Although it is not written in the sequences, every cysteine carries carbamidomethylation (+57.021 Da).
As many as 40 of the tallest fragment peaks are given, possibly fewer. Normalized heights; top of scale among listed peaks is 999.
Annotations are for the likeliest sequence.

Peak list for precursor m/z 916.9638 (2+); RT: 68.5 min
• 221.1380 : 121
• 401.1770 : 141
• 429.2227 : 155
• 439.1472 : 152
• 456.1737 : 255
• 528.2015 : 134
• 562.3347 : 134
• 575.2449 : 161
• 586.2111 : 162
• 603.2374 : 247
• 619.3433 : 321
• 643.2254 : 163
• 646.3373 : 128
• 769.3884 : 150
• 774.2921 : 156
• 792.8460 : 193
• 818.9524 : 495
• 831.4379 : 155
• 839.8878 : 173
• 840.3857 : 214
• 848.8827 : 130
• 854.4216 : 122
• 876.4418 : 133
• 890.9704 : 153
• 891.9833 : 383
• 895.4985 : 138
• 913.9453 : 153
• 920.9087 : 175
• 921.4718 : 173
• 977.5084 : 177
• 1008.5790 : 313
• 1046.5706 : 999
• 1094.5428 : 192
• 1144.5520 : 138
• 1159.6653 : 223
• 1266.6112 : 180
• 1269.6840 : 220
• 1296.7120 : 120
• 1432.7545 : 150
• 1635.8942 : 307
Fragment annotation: 619.3433: y5, 895.4985: y7 +YL, 1008.5790: y8 +L, 1269.6840: y10 +NF, 1432.7545: y11 +Y, 401.1770: b4
Likeliest peptide: NQGTYNFLYLPIDFK
P(correct): 0.90
Modifications: none | Elemental formula: C88H125N19O24 | Precursor mass error: -0.8 ppm | Explained intensity: 15% | Cleavages seen: 5 of 14 | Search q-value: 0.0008 | Observed mass: 1831.913 Da | Order not fixed by the main ion series: N1-T4, N6-F7, Y9-L10, P11-K15

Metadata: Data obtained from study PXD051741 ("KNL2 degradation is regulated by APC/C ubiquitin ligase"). Sample species: Arabidopsis thaliana. Sample details: extract: IgG bead affinity purification, in-gel tryptic digest. Digestion was done with trypsin. Data acquired on maXis.